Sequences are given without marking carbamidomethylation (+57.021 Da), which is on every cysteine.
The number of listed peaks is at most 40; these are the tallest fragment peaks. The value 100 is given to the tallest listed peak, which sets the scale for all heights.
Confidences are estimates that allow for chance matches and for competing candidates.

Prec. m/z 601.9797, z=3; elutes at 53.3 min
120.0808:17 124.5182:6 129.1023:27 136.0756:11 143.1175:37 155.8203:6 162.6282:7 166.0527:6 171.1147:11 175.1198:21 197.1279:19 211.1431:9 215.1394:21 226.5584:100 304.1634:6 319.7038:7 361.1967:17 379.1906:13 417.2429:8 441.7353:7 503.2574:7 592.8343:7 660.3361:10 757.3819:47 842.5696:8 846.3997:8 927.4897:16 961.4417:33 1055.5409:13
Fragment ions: 175.1198 = y1 +R | 304.1634 = y2 +E | 417.2429 = y3 +L | 660.3361 = y5 +NE | 757.3819 = y6 +P | 379.1906 = y6++ | 927.4897 = y8 +GL | 1055.5409 = y9 +Q | 171.1147 = b2 +GL | 143.1175 = a2 | 120.0808 = immonium F
Peptide call: GLSESFKQGLPNELER
Match probability: 99%
Mods: none
Elemental formula: C78H126N22O27
Theoretical neutral mass: 1802.9163 Da
Error: +0.6 ppm
Share of listed intensity explained: 40%
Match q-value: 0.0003
Protein match: Enhancer of mRNA-decapping protein 4 WD40 repeat region domain-containing protein (FOMPIDRAFT_1026825, S8ESN7)
Position in protein: 1033-1048
Precursor neutral mass: 1802.917 Da

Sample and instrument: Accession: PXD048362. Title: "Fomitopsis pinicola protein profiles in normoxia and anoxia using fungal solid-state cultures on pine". Origin (species): Fomitopsis pinicola. The proteins underwent trypsin digestion. Instrument of acquisition: Orbitrap Exploris 480.